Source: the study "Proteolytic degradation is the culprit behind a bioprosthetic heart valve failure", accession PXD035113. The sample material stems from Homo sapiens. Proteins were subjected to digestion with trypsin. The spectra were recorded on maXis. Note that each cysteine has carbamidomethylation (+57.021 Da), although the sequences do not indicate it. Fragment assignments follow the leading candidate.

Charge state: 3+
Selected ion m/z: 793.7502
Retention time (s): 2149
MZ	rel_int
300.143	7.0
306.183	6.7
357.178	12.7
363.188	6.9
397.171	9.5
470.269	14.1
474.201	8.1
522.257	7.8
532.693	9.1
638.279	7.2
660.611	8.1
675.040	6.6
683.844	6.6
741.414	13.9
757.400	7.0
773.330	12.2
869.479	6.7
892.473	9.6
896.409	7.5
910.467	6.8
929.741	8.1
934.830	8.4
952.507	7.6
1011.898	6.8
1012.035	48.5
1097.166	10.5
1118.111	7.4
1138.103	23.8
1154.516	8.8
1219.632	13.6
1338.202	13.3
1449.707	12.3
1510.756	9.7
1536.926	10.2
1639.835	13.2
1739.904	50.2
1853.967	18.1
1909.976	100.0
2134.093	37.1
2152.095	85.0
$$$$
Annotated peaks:
1219.632  y10+
1510.756  y13+
1739.904  y15+
1909.976  y17+
1012.035  y18++
2152.095  y19+
357.178  b3+
470.269  b4+
741.414  b7+
869.479  b8+
2134.093  b19+
1853.967  b17-H2O+
Top candidate: NLELGLTQGSFAFIHKDFDVK
Estimated probability: 90%
Formula: C110H167N27O32
Error: +0.7 ppm
Explained intensity: 61%
Source protein: Protein Z-dependent protease inhibitor (SERPINA10, Q9UK55)
Precursor neutral mass: 2378.229 Da